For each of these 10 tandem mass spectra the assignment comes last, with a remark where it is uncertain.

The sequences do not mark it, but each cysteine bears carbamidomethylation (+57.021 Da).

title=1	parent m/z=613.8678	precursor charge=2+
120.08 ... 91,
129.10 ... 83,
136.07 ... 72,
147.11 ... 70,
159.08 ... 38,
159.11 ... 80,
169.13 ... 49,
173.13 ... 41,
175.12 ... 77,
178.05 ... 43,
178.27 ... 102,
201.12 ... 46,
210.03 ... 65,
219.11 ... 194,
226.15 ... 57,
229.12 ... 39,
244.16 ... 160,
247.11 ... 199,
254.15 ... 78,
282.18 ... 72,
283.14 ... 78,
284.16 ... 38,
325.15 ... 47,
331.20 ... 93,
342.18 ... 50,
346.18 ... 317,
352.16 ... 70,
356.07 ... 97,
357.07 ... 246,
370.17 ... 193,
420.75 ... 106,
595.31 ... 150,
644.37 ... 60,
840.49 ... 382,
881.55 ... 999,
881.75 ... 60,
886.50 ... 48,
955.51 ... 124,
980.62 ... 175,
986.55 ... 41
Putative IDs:
- M[+15.9949]VVPAALK[+27.9949]VVR (very weak, 25%)
- other (moderate, 75%)
Peak annotations: y_1 175.12; a_2 219.11; b_2 247.11; b_3-64 282.18; b_3 346.18; y_8 881.55; y_9 980.62

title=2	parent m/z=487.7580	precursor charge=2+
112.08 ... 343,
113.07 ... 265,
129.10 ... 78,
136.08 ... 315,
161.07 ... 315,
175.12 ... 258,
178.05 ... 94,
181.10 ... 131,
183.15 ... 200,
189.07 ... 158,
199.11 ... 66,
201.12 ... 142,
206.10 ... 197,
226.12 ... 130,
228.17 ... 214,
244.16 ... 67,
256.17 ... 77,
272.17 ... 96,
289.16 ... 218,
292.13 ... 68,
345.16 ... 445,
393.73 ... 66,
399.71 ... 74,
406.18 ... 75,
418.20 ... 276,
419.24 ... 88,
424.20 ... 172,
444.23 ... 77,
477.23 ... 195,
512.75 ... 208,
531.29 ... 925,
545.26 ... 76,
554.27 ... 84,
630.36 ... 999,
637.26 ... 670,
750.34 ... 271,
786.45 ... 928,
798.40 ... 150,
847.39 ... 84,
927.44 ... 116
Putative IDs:
- GMK[+27.9949]VIENR (strong, 90%)
PTMs: formylation on K3
Explained intensity: 53%
Bond coverage: 6 of 7
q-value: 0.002
Peak annotations: a_2 161.07; y_1 175.12; b_2 189.07; internal K[+27.9949]V-28 228.17; internal K[+27.9949]V 256.17; y_2 289.16; b_3 345.16; y_6^2 393.73; y_3 418.20; b_4 444.23; y_4 531.29; y_5 630.36; y_6 786.45

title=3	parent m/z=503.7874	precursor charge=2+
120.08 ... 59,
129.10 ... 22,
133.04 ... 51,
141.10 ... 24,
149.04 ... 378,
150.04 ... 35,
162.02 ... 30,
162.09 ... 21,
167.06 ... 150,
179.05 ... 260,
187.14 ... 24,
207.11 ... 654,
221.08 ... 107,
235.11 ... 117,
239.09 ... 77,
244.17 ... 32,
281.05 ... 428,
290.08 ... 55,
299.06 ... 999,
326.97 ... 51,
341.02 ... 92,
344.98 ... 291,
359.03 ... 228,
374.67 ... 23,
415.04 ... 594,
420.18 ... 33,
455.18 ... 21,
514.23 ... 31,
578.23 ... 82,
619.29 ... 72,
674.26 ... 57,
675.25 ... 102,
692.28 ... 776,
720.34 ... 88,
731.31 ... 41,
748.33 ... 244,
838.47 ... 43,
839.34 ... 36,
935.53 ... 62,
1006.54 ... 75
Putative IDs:
- APAQKAPAPK[+27.9949] (very weak, 20%)
- APAQK[+27.9949]APAPK (very weak, 15%)
- other (moderate, 65%)
Positional isomers that this scan does not fully resolve.
Peak annotations (top candidate): a_2 141.10; y_8 838.47; y_9 935.53

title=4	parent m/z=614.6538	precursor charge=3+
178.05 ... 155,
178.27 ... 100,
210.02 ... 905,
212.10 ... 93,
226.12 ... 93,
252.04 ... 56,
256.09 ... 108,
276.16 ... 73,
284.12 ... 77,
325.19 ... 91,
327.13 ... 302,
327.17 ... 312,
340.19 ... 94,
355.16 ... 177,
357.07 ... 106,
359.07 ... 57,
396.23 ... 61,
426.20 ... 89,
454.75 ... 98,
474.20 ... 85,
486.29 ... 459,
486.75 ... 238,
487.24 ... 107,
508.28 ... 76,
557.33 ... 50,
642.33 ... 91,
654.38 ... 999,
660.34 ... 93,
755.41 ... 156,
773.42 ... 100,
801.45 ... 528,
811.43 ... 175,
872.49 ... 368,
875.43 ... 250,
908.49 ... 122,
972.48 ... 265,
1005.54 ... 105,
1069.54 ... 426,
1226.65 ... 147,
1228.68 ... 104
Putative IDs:
- APQVYTIPPPK[+27.9949]EQM[+15.9949]AK (very weak, 35%)
- other (moderate, 65%)
Peak annotations: internal PQV 325.19; b_4 396.23; y_8-64^2 454.75; y_8^2 486.75; b_6 660.34; b_7-18 755.41; b_7 773.42; y_7-64 811.43; y_7 875.43; y_8-64 908.49; y_8 972.48; y_9-64 1005.54; y_9 1069.54

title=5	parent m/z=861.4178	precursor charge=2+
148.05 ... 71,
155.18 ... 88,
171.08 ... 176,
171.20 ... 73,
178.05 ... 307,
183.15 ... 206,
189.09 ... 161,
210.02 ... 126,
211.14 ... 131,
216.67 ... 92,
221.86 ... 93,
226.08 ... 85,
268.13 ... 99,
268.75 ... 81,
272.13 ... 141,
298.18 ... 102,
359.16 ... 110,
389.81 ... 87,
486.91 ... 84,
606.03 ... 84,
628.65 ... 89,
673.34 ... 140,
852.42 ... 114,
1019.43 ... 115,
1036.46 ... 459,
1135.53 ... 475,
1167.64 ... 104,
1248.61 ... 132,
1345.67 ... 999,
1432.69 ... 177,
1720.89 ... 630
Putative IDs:
- TSTSPIVKS[-18.0106]FNRNEC (very weak, 20%)
- TSTSPIVKSFNRNE[-18.0106]C (very weak, 15%)
- other (moderate, 65%)
Positional isomers that this scan does not fully resolve.
Peak annotations (top candidate): b_2-18 171.08; internal PI-28 183.15; b_2 189.09; internal PI 211.14; b_3-18 272.13; internal SPI 298.18; y_11^2 673.34; y_8-17 1019.43; y_8 1036.46; y_9 1135.53; y_10 1248.61; y_11 1345.67; y_12 1432.69

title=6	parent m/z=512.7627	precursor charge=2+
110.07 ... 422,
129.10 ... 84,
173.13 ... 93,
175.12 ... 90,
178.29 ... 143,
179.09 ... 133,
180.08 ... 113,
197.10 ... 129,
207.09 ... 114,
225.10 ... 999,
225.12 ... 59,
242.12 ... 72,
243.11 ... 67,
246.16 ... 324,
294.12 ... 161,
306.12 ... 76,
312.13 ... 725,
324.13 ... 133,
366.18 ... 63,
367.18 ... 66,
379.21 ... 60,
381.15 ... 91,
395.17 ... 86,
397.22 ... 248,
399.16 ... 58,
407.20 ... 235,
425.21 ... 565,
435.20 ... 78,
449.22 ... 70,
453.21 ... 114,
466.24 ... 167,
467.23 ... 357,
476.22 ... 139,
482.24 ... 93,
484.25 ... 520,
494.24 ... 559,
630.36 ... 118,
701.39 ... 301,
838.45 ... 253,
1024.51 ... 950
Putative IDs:
- GEHALK[+27.9949]DAR (moderate, 80%)
- other (very weak, 20%)
Peak annotations: imm. H 110.07; y_1 175.12; y_2 246.16; b_3-18 306.12; b_3 324.13; b_4 395.17; y_8^2 484.25; y_5 630.36; y_6 701.39; y_7 838.45; parent 1024.51

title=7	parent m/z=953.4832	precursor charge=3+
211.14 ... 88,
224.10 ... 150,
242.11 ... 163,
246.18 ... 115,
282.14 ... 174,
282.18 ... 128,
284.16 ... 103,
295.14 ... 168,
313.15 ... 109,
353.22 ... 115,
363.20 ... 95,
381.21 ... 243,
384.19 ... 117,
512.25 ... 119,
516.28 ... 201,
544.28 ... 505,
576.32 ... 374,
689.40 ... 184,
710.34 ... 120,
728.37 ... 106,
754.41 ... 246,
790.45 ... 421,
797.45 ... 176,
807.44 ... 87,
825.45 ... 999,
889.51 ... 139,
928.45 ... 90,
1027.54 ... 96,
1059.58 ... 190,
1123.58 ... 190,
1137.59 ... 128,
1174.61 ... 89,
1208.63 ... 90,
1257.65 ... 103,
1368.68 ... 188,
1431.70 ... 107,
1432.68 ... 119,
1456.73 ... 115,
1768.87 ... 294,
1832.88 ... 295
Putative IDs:
- TTPPSVYPLAPGSAAQT[-18.0106]NSM[+15.9949]VTLGCLVK (very weak, 25%)
- other (moderate, 75%)
Peak annotations: internal PGS-18 224.10; internal PGS 242.11; y_2 246.18; b_3-18 282.14; internal PLA 282.18; internal PSV 284.16; internal APGS 313.15; internal PPSV 381.21; internal PGSAA 384.19; internal PGSAAQ 512.25; internal PPSVY 544.28; y_5 576.32; y_6 689.40; y_7 790.45; y_8 889.51; b_10 1027.54; y_10-64 1059.58; y_10 1123.58; y_13-17 1431.70

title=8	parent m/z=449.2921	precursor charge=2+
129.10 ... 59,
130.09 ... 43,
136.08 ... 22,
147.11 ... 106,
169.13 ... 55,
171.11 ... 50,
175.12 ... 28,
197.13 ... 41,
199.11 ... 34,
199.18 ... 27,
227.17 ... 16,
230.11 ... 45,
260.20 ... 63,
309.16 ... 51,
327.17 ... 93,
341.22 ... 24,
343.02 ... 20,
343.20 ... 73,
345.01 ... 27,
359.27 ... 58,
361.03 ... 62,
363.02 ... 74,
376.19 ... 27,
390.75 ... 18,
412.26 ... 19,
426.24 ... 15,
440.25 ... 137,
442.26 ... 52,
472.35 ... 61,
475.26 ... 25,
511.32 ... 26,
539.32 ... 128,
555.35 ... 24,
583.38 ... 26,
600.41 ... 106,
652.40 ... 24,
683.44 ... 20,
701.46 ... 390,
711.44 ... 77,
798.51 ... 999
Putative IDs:
- VT[-18.0106]VEKVIK (weak, 50%)
- VTVE[-18.0106]KVIK (very weak, 25%)
- other (very weak, 25%)
Positional isomers that this scan does not fully resolve.
Peak annotations (top candidate): y_1-18 129.10; y_1-17 130.09; y_1 147.11; y_2 260.20; y_3 359.27; y_7-18^2 390.75; internal T[-18.0106]VEK 440.25; a_5 511.32; b_5 539.32; y_7 798.51

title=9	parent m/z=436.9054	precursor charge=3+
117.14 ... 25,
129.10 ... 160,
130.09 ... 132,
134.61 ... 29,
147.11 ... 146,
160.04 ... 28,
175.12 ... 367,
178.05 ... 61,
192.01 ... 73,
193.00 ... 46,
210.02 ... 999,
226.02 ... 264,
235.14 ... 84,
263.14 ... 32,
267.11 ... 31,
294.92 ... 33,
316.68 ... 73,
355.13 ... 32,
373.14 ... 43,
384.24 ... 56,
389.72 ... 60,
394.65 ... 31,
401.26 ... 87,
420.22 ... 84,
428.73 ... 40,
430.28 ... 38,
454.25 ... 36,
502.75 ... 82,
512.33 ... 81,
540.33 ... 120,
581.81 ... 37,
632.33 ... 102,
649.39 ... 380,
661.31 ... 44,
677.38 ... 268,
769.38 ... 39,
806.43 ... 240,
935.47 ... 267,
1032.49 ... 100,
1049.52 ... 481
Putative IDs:
- RLNK[+27.9949]HEENLK (strong, 85%)
- other (very weak, 15%)
PTMs: formylation on K4
Explained intensity: 50%
Bond coverage: 7 of 9
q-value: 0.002
Organism: Homo sapiens
Peak annotations: y_1-18 129.10; y_1-17 130.09; y_1 147.11; internal EEN-18 355.13; internal EEN 373.14; b_3 384.24; a_4 512.33; b_4 540.33; b_9^2 581.81; y_5 632.33; a_5 649.39; b_5 677.38; y_6 769.38; b_6 806.43; b_7 935.47; b_8-17 1032.49; b_8 1049.52

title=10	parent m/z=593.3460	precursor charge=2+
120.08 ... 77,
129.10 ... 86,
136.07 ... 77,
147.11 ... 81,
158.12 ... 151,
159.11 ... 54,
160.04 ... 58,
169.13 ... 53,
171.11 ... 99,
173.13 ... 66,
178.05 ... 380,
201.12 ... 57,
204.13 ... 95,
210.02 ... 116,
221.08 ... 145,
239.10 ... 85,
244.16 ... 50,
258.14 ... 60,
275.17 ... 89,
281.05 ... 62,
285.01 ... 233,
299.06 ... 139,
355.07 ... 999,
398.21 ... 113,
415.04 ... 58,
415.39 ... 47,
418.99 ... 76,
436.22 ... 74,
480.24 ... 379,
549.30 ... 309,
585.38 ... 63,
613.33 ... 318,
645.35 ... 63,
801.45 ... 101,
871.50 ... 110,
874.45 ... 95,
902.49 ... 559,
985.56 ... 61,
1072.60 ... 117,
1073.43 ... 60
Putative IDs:
- LGITK[+27.9949]EQLAGK (strong, 90%)
PTMs: formylation on K5
Explained intensity: 23%
Bond coverage: 8 of 10
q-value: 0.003
Organism: Homo sapiens
Peak annotations: y_1-18 129.10; y_1 147.11; b_2 171.11; y_2 204.13; y_3-17 258.14; y_3 275.17; y_6 645.35; y_7 801.45; y_8 902.49; y_10 1072.60

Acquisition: Organism(s): Homo sapiens. The study asks which proteins bind the E3 ubiquitin ligase RNF187 in human spermatogonial stem cells. A human spermatogonial stem cell line was transfected with either a GFP control plasmid or a Flag-RNF187 plasmid. Anti-Flag immunoprecipitates were analysed by in-gel digestion and label-free LC-MS/MS. Anti-Flag immunoprecipitation from transfected SSC lysates; SDS-PAGE, in-gel DTT/IAA reduction-alkylation, trypsin digestion, StageTip desalting; nano-LC (Easy-nLC 1200, C18 75 µm x 160 mm) on Orbitrap Fusion Lumos, DDA, HCD, label-free. The proteins had been digested by trypsin. Instrument | Orbitrap Fusion Lumos. These are deconvoluted peaks, so an ion of higher charge, the precursor included, can appear at its 1+ m/z.